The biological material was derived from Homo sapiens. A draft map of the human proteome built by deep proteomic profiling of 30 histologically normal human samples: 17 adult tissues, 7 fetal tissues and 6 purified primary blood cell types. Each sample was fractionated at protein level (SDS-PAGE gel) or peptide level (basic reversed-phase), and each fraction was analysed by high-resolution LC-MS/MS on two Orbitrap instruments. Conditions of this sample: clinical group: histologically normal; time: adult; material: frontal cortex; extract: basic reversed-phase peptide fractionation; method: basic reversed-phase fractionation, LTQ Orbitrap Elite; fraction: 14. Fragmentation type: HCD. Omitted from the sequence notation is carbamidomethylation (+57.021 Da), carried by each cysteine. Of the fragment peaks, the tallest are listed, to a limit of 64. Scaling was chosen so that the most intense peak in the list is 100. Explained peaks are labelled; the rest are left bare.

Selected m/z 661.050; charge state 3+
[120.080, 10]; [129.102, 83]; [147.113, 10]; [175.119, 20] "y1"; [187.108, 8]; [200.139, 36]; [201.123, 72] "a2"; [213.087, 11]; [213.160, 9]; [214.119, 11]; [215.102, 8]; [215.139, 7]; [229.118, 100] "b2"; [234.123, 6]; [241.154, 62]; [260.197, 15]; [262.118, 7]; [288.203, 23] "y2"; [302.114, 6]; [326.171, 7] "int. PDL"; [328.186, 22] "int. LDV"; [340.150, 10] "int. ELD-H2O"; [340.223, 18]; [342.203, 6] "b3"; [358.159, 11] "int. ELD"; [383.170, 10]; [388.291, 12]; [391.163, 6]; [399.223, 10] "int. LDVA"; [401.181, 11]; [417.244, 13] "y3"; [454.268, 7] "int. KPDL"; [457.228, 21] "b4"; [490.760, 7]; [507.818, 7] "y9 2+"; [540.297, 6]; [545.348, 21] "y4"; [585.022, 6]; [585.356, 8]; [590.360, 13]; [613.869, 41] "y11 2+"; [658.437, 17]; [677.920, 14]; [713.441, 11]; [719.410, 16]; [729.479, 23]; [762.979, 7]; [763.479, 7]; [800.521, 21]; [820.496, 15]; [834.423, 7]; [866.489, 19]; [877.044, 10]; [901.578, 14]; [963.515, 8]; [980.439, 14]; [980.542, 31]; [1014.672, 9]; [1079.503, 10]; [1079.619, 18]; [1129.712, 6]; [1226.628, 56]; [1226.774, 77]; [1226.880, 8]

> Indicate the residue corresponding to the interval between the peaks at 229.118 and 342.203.
The difference is 113.085, which corresponds to leucine or isoleucine (L/I), residue mass 113.084.

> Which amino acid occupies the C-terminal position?
It is arginine (R).

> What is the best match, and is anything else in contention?
VELDVAKPDLTAALKEIR (firm, 99%)

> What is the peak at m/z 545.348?
Peak at m/z 545.348, assigned y4: the last 4 residues (KEIR), charge 1+.

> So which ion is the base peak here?
The peak at m/z 229.118 is assigned to b2, which represents the first 2 residues (VE), charge 1+.